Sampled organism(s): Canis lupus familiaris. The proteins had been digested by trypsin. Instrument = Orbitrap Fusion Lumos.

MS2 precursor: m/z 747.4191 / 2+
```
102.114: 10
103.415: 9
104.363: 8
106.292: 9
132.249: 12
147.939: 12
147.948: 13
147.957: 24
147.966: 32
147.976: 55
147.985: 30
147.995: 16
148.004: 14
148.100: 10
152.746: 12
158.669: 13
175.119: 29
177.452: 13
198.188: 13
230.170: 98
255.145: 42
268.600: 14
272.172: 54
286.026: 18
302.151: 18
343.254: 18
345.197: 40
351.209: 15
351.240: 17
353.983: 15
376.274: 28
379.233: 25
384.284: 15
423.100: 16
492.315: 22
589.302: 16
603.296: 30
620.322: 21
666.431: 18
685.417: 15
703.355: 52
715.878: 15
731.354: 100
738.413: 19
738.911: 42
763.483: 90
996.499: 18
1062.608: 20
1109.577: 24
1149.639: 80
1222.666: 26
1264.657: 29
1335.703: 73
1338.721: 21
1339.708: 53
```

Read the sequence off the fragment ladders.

The precursor's neutral mass is 1492.824 Da, given m/z 747.4191 and charge 2+.

y ions read from the C-terminal end; the starting point is water plus a proton (19.018):
y1 175.119: +156.101 = R
y2 272.172: +97.053 = P
y ion 666.431: +394.259 = an open gap
y ion 763.483: +97.052 = P
y ion 1062.608: +299.125 = an open gap
y ion 1149.639: +87.031 = S
Intact peptide (MH+) less the final y ion: 344.19 = D with the terminal +229.16

b ladder, starting at 1.007 for a proton, read from the N-terminus:
b1 345.197: +344.190 = D with the terminal +229.16
b ion 603.296: +258.099 = a mass that would fit E + E
b ion 731.354: +128.058 = Q
b ion 996.499: +265.145 = an open gap
b ion 1109.577: +113.078 = L/I
b ion 1222.666: +113.089 = L/I
From the last b ion to the whole peptide (MH+ - H2O): 253.15 = a gap (could be P + R, in either order)

The complement of y 1062.608 lies 171.07 from b 603.296: a gap (could be G + N, in either order)
The complement of y 666.431 lies 168.09 from b 996.499: a gap (could be A + P, in either order)

These steps get as far as [TMT6plex]-DS(171.07 Da)QP(168.09 Da)LLPR, leaving the gaps open. I and L are not distinguished.

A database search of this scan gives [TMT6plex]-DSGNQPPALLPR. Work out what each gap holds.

The gap of 171.07 is GN, calculated 171.064.
The gap of 168.09 is PA, calculated 168.090.
Total: 1492.820 Da calculated, 1492.824 Da from the precursor.

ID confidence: high, 99%
Peak annotations: 175.12 = y1 +R; 272.17 = y2 +P; 666.43 = y6; 763.48 = y7 +P; 1062.61 = y10 +GNQ; 1149.64 = y11 +S; 345.20 = b1 +[TMT6plex]-D; 603.30 = b4 +SGN; 731.35 = b5 +Q; 996.50 = b8 +PPA; 1109.58 = b9 +L; 1222.67 = b10 +L; 255.15 = y2-NH3; 703.36 = a5; 738.41 = prec-H2O++; 738.91 = prec-NH3++; 379.23 = internal PPAL; 492.32 = internal PPALL; 230.17 = whole tag